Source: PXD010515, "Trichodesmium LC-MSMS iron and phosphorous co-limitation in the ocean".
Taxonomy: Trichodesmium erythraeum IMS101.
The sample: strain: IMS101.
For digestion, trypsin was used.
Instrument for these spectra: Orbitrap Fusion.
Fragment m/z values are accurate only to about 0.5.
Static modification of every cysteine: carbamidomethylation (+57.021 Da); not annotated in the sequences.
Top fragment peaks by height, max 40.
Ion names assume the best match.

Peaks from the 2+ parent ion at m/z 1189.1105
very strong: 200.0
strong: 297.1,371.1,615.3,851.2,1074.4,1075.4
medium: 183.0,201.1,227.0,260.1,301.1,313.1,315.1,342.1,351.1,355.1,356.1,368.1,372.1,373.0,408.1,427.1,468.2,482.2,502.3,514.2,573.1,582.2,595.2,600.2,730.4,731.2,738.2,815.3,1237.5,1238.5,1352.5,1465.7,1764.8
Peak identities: y2 260.1, y4 502.3, y5 615.3, y6 730.4, y9 1074.4, y10 1237.5, y11 1352.5, y12 1465.7, y15 1764.8, b2 200.0, b3 313.1, b4 427.1, b5 514.2, y3-H2O 371.1, b2-NH3 183.0, b6-H2O 595.2, y10 M+1 1238.5
Best candidate: AQINSVADLLDYSQEDLLEIK
Confidence: 99%
Molecular formula: C104H169N25O38
Precursor error: +0.2 ppm
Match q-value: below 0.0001
Protein: DNA-directed RNA polymerase subunit alpha (rpoA, Q110D1)
Protein's organism: Trichodesmium erythraeum
Precursor neutral mass: 2376.206 Da